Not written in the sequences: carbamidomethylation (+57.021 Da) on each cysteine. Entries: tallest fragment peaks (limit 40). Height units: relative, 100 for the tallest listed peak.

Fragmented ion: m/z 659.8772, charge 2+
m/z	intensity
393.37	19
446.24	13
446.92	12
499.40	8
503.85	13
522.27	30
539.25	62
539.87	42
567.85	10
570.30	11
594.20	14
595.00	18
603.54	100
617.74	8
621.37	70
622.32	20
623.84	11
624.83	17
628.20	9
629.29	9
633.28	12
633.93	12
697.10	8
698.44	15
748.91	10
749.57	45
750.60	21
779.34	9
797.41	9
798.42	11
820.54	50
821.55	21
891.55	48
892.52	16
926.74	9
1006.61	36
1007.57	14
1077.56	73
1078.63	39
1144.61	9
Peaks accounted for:
393.37 → y3
446.24 → y8++
499.40 → b5
503.85 → y9++
522.27 → y4
539.25 → y10++
570.30 → b6
603.54 → y11++
621.37 → y5
622.32 → y5 isotope
698.44 → b7
749.57 → y6
750.60 → y6 isotope
797.41 → b8
820.54 → y7
821.55 → y7 isotope
891.55 → y8
892.52 → y8 isotope
1006.61 → y9
1007.57 → y9 isotope
1077.56 → y10
1078.63 → y10 isotope
1144.61 → b11
Sequences that fit:
- IKADAAKVEAFR | 0.99
Calculated mass: 1317.7405 Da

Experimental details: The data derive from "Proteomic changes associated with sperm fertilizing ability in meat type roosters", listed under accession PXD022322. The sample is from Gallus gallus. Recorded for this sample: material: spermatozoa. For digestion, trypsin was used. Spectrometer: LTQ Orbitrap Velos. Fragments were measured at unit resolution, so match them within 0.5 m/z.